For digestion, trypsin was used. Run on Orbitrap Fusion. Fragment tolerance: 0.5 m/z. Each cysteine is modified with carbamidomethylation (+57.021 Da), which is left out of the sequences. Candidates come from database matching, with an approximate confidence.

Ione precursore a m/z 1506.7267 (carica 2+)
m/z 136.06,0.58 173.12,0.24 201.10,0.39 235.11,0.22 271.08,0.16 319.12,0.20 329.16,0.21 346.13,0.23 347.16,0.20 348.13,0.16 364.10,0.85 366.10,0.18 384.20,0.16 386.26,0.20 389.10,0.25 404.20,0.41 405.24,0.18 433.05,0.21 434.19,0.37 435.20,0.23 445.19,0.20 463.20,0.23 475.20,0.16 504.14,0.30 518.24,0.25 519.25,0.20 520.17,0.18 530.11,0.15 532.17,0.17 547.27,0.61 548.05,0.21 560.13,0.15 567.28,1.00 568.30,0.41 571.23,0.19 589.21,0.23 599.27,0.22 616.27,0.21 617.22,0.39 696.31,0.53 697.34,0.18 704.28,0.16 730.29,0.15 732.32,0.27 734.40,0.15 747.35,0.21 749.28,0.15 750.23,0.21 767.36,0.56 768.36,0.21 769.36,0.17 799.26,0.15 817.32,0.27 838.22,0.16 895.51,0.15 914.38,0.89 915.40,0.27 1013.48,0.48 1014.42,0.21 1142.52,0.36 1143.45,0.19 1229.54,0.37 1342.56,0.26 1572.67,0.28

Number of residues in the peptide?
It contains 27 residues.

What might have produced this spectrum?
1) SIYVGNLSYDVTQDDLSEVFAEYGTVK | 99%

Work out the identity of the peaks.
- imm. Y, 136.06
- a2, 173.12
- b2, 201.10
- y3-H2O, 329.16
- b3-H2O, 346.13
- y3, 347.16
- b3, 364.10
- y4-H2O, 386.26
- y4, 404.20
- b4-H2O, 445.19
- b4, 463.20
- y5, 567.28
- y5 isotope, 568.30
- b6-H2O, 616.27
- b6-NH3, 617.22
- y6, 696.31
- y6 isotope, 697.34
- b7-NH3, 730.29
- b7, 747.35
- y7-H2O, 749.28
- y7-NH3, 750.23
- y7, 767.36
- y7 isotope, 768.36
- b8-NH3, 817.32
- y8, 914.38
- y8 isotope, 915.40
- y9, 1013.48
- y9 isotope, 1014.42
- y10, 1142.52
- y10 isotope, 1143.45
- y11, 1229.54
- y12, 1342.56
- y14, 1572.67

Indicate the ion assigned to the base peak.
It is y5 at m/z 567.28: the last 5 residues (YGTVK), charge 1+.

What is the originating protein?
RNA-binding region RNP-1 (Tery_4702, Q10VQ9), residues 2 to 28.

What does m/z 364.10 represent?
m/z 364.10 is labelled b3, which refers to the first 3 residues (SIY), charge 1+.